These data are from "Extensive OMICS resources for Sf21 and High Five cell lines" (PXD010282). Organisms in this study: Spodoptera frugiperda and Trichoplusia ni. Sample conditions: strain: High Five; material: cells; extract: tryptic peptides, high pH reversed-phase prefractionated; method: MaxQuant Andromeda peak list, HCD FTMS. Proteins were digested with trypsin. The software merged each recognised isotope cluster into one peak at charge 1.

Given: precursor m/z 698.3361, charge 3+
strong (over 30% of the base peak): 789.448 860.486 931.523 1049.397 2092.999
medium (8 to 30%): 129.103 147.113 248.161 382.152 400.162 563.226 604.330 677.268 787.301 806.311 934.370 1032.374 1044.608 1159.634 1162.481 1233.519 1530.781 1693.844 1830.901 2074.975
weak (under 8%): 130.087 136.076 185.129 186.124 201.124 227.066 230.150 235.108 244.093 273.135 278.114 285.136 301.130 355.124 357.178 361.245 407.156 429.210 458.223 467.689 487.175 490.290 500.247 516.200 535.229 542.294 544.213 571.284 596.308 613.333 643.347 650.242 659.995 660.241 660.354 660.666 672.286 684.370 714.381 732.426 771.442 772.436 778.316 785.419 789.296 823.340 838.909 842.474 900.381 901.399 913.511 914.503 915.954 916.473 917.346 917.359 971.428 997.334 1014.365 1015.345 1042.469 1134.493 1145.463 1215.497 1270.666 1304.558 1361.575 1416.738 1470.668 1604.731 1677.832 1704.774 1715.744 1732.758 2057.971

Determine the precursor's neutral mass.
2091.986 Da, obtained as 3 × (m/z − 1.00728).

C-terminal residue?
The residue is lysine (K).

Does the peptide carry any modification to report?
No modifications to list.

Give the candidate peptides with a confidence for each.
DFHYNEQDLAAGKNEITK
Chance of being right: 99%

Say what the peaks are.
147.113 -> y1; 248.161 -> y2; 361.245 -> y3; 490.290 -> y4; 604.330 -> y5; 732.426 -> y6; 789.448 -> y7; 860.486 -> y8; 931.523 -> y9; 1044.608 -> y10; 1159.634 -> y11; 1416.738 -> y13; 1530.781 -> y14; 1693.844 -> y15; 1830.901 -> y16; 915.954 -> y16(2+); 659.995 -> y17(3+); 400.162 -> b3; 563.226 -> b4; 677.268 -> b5; 806.311 -> b6; 934.370 -> b7; 467.689 -> b7(2+); 1049.397 -> b8; 1162.481 -> b9; 1233.519 -> b10; 1304.558 -> b11; 1361.575 -> b12; 1732.758 -> b15; 129.103 -> y1-18; 130.087 -> y1-17; 230.150 -> y2-18; 771.442 -> y7-18; 842.474 -> y8-18; 913.511 -> y9-18; 914.503 -> y9-17; 1270.666 -> y12-17; 838.909 -> y15-17(2+); 382.152 -> b3-18; 660.241 -> b5-17; 917.346 -> b7-17; 1032.374 -> b8-17; 516.200 -> b8-18(2+); 1145.463 -> b9-17; 1215.497 -> b10-18; 672.286 -> b12-18(2+); 1715.744 -> b15-17; 235.108 -> a2; 535.229 -> a4; 778.316 -> a6; 1134.493 -> a9; 1704.774 -> a15; 2092.999 -> parent; 185.129 -> internal LA; 186.124 -> internal GK; 244.093 -> internal NE; 273.135 -> internal HY-28; 278.114 -> internal YN; 285.136 -> internal FH; 301.130 -> internal HY; 357.178 -> internal QDL; 407.156 -> internal YNE; 429.210 -> internal GKNE; 458.223 -> internal NEIT; 544.213 -> internal HYNE; 136.076 -> immonium Y